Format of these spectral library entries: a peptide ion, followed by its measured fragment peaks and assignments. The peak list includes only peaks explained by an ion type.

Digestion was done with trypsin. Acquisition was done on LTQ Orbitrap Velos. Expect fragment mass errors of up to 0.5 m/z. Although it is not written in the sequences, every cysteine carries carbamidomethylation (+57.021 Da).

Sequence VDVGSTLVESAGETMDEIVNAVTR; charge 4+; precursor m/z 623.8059
276.14   1089 [y2]
375.20   2979 [y3]
446.33   1981 [y4]
458.09   1056 [b5]
559.14   1014 [b6]
560.27   4631 [y5]
574.45   1918 [y10^2]
659.32   2573 [y6]
672.41   2208 [b7]
689.51   1449 [y12^2]
718.02   10000 [y13^2]
753.52   2031 [y14^2 or b8-H2O]
771.51   1683 [b8]
797.08   1392 [y15^2]
861.65   1820 [y16^2]
900.63   837 [b9]
908.67   875 [b18-H2O^2]
969.42   901 [b10-H2O]
Est. probability: 0.98

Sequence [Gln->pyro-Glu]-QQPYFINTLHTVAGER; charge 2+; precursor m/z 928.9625
500.22   5303 [b4]
514.28   2427 [y5-NH3]
613.35   4890 [b10^2]
632.32   4734 [y6]
647.24   6045 [b5]
760.41   2100 [b6]
769.35   9521 [y7]
770.37   3386 [y7 13C]
809.59   8501 [y14^2]
882.34   3333 [y8]
883.45   2194 [y8 13C]
983.49   2617 [y9]
1097.47   10000 [y10]
1098.47   5781 [y10 13C]
1208.59   2983 [b10-NH3]
1210.62   6089 [y11]
1211.60   3298 [y11 13C]
1225.55   2321 [b10]
1357.65   2279 [y12]
Est. probability: 0.99